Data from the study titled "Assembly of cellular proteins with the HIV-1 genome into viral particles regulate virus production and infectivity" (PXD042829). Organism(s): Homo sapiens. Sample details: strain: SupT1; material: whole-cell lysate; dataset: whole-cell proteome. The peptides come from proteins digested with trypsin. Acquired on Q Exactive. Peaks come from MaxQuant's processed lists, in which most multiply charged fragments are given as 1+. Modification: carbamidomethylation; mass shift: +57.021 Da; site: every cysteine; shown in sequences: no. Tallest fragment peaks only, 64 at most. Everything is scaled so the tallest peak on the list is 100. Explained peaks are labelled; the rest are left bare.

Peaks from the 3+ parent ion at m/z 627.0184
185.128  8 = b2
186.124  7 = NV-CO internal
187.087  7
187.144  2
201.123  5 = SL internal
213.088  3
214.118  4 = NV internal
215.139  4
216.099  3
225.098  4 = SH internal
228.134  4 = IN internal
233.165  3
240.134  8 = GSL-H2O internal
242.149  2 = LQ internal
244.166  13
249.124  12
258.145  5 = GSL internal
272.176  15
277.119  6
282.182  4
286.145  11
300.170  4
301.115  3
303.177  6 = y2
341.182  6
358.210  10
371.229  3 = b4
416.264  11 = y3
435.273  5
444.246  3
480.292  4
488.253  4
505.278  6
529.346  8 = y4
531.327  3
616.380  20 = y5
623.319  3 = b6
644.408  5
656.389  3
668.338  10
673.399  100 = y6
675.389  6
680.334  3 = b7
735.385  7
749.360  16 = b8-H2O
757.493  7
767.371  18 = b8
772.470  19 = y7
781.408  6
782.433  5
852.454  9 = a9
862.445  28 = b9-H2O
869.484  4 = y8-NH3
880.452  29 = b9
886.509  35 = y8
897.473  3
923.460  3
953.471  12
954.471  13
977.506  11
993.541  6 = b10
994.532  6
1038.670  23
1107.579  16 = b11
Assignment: ALVSHN[Deamidated]GSLINVGSLLQR, fairly confident
Modified residues: deamidation on N6
Mass error: +0.6 ppm
Bonds covered: 13 of 17
From protein: Cell cycle and apoptosis regulator protein 2 (CCAR2, Q8N163)
Location: 801-818